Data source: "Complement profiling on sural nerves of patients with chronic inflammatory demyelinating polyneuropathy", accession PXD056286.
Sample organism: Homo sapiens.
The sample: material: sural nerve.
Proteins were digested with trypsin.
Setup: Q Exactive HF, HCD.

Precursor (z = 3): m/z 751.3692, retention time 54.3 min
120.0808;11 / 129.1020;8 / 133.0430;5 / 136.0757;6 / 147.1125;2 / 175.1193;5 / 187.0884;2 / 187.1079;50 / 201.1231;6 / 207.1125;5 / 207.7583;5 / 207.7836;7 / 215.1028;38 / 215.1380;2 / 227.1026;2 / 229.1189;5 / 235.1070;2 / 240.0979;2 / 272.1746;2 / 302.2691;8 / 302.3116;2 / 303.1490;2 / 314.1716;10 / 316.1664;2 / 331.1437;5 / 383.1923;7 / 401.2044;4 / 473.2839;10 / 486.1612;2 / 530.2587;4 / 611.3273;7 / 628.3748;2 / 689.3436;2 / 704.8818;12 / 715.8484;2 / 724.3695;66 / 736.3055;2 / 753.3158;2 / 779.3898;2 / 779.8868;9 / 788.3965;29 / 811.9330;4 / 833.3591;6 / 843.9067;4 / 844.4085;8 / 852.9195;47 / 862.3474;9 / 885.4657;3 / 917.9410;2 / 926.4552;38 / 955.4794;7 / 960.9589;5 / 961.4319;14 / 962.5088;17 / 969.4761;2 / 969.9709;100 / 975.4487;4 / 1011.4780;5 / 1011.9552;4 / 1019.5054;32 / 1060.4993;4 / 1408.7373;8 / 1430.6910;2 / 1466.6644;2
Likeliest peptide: DVVSFEQPEFSVSRGDQVAR [strong]
Molecular formula: C97H150N28O34
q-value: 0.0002
From protein: Integrin beta-4 (ITGB4, P16144)
Residues: 990-1009
Taxon: Homo sapiens
Observed mass: 2251.086 Da
Order not fixed by the main ion series: D1-V2, P8-E9, F10-D16, Q17-A19
Ions assigned:
120.0808;11 F immonium / 129.1020;8 none / 133.0430;5 none / 136.0757;6 none / 147.1125;2 none / 175.1193;5 y1 / 187.0884;2 none / 187.1079;50 a2 / 201.1231;6 none / 207.1125;5 int(SF-CO) / 207.7583;5 none / 207.7836;7 none / 215.1028;38 b2 / 215.1380;2 none / 227.1026;2 int(PE) / 229.1189;5 none / 235.1070;2 int(SF) / 240.0979;2 none / 272.1746;2 none / 302.2691;8 none / 302.3116;2 none / 303.1490;2 none / 314.1716;10 b3 / 316.1664;2 none / 331.1437;5 none / 383.1923;7 b4-H2O / 401.2044;4 b4 / 473.2839;10 y4 / 486.1612;2 none / 530.2587;4 b5-H2O / 611.3273;7 y11^2 / 628.3748;2 none / 689.3436;2 none / 704.8818;12 none / 715.8484;2 none / 724.3695;66 y13^2 / 736.3055;2 none / 753.3158;2 none / 779.3898;2 y14-H2O^2 / 779.8868;9 y14-NH3^2 / 788.3965;29 y14^2 / 811.9330;4 none / 833.3591;6 none / 843.9067;4 y15-H2O^2 / 844.4085;8 y15-NH3^2 / 852.9195;47 y15^2 / 862.3474;9 none / 885.4657;3 none / 917.9410;2 y16-NH3^2 / 926.4552;38 y16^2 / 955.4794;7 none / 960.9589;5 y17-H2O^2 / 961.4319;14 none / 962.5088;17 none / 969.4761;2 none / 969.9709;100 y17^2 / 975.4487;4 none / 1011.4780;5 none / 1011.9552;4 none / 1019.5054;32 y18^2 / 1060.4993;4 none / 1408.7373;8 none / 1430.6910;2 none / 1466.6644;2 none